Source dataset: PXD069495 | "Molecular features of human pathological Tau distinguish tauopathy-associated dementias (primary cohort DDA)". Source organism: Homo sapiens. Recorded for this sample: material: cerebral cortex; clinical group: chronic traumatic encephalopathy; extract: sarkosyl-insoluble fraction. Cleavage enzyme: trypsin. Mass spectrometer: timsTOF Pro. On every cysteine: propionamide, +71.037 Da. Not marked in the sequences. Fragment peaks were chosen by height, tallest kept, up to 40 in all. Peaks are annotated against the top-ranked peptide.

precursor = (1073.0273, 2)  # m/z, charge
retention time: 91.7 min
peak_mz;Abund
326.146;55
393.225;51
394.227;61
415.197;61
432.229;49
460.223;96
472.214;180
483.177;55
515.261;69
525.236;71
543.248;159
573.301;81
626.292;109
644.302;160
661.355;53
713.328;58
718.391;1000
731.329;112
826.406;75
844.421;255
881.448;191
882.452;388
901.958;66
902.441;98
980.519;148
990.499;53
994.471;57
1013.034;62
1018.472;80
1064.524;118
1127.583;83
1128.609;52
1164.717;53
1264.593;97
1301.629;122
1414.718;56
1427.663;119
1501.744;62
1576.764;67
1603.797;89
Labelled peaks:
393.225	y(3) +FAR
718.391	y(6) +PLD
881.448	y(7) +Y
980.519	y(8) +V
1127.583	y(9) +F
1301.629	y(10) +C
1414.718	y(11) +L
1501.744	y(12) +S
415.197	b(6)
472.214	b(7) +G
543.248	b(8) +A
644.302	b(9) +T
731.329	b(10) +S
844.421	b(11) +L
1018.472	b(12) +C
1264.593	b(14) +FV
1427.663	b(15) +Y
326.146	b(5)-H2O
525.236	b(8)-H2O
626.292	b(9)-H2O
713.328	b(10)-H2O
826.406	b(11)-H2O
1064.524	prec-NH3 2+
Sequence: ASGGAAGATSLCFVYPLDFAR [secure]
Bond coverage: 11 of 20; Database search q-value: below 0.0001; Specificity: one end was not made by the enzyme; Residues whose order the peaks leave open: A1-A6, P16-D18, F19-R21